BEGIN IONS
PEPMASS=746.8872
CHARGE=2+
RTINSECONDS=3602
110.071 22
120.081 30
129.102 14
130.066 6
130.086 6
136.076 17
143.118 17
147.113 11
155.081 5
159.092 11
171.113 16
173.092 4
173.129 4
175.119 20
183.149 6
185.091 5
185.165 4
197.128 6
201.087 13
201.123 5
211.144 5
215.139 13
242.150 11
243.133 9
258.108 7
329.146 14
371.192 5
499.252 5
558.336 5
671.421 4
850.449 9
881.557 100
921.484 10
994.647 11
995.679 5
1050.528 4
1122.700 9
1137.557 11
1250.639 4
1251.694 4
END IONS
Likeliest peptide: ELLSEASFQEALR
Confidence: very high
Could also be: none in contention
Precursor mass error: +2.0 ppm; Share of listed intensity explained: 26%; Backbone bonds with an ion: 6 of 12; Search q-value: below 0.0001; Protein: Glutamate--cysteine ligase regulatory subunit (GCLM, G1T647); Location: 333-345; Precursor neutral mass: 1491.760 Da; Stretches of unproven order: E1-L2, S7-L12
Identified fragments: 175.12 y1, 850.45 y7, 921.48 y8, 1050.53 y9, 1137.56 y10, 1250.64 y11, 243.13 b2, 215.14 a2, 329.15 int QEA, 120.08 immonium F
Likely also present: AVAEQIPLLVQGVR [z=2] - 171.11 b2, 242.15 b3, 371.19 b4, 499.25 b5, 558.34 y5, 671.42 y6, 881.56 y8, 994.65 y9, 1122.70 y10

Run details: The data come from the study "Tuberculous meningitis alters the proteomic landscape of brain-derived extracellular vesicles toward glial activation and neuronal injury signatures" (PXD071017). Organism of origin: Oryctolagus cuniculus. Recorded for this sample: material: brain-derived extracellular vesicles. Digested with trypsin. Measured on Orbitrap Exploris 240.